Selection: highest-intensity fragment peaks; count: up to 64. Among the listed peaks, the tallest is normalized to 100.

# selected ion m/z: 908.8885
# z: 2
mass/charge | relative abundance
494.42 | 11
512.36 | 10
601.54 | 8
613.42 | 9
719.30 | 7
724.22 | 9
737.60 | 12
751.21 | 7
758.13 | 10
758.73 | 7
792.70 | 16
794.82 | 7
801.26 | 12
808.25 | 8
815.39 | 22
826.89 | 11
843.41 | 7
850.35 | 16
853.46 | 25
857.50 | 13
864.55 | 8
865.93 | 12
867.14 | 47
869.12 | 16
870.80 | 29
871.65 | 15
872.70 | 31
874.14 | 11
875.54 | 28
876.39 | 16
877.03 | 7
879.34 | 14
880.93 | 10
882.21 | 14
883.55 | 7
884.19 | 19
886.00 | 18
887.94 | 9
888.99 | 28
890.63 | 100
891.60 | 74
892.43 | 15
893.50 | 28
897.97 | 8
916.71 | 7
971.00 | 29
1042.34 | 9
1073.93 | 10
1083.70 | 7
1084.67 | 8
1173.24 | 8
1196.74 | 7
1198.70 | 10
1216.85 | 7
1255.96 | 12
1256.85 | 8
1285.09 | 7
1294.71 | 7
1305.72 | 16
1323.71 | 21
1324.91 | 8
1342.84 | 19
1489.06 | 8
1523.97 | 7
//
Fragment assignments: 494.42 -> y4, 758.13 -> y15^2, 1083.70 -> y10, 1198.70 -> y11, 1323.71 -> b14, 1324.91 -> b14 iso1
Top hit: SSQTASGDGGM(ox)DNVSIM(ox)K
ID confidence: highly likely
PTMs: oxidation on M11 and oxidation on M17
Formula: C69H117N21O32S2
Precursor mass error: +0.5 ppm
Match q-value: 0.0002
Neutral mass: 1815.762 Da
Order not fixed by the main ion series: S1-Q3, T4-G7, G9-V14, S15-K18

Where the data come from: The sample was obtained from Selaginella moellendorffii. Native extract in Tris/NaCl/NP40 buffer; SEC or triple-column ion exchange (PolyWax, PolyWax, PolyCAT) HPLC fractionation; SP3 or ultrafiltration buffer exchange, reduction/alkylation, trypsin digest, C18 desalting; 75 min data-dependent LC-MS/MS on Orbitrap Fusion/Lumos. Sample details: run type: fraction series; material: green tissue; extract: native protein extract, size exclusion chromatography; fraction: SEC fraction 03. Protein cleavage by trypsin. Instrument = Orbitrap Fusion Lumos. Fragments were measured at unit resolution, so match them within 0.5 m/z.